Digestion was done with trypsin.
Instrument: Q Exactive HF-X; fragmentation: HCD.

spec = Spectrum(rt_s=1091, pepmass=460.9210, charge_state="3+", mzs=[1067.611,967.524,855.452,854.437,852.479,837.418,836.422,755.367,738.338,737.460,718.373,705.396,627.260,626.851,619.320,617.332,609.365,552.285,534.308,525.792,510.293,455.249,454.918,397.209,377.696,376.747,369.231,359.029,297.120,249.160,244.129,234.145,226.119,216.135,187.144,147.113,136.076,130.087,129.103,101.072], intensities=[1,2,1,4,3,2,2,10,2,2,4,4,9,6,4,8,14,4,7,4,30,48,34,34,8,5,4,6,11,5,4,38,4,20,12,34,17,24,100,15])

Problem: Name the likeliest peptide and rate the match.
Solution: QGQSKDKVIYSK
Probability correct: 99%
Not ruled out: none in contention

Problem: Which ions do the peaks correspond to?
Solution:
y_1	147.11
y_2	234.15
y_3	397.21
y_4	510.29
y_5	609.37
y_6	737.46
y_6 2+	369.23
y_7	852.48
y_9	1067.61
y_9 2+	534.31
y_11 2+	626.85
y_1-H2O	129.10
y_1-NH3	130.09
y_2-H2O	216.14
y_9-NH3 2+	525.79
b_3-NH3	297.12
b_7-NH3	755.37
b_7-H2O 2+	377.70
b_8-NH3	854.44
b_9-NH3	967.52
a_1	101.07
prec-H2O 3+	454.92
prec-NH3 3+	455.25
int(KD)	244.13
imm Y	136.08

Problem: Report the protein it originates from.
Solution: SNW domain-containing protein 1 (Snw1, Q9CSN1), residues 104 to 115.

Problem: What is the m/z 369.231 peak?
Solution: You are looking at y_6 2+ at m/z 369.231, which corresponds to the last 6 residues (KVIYSK), charge 2+.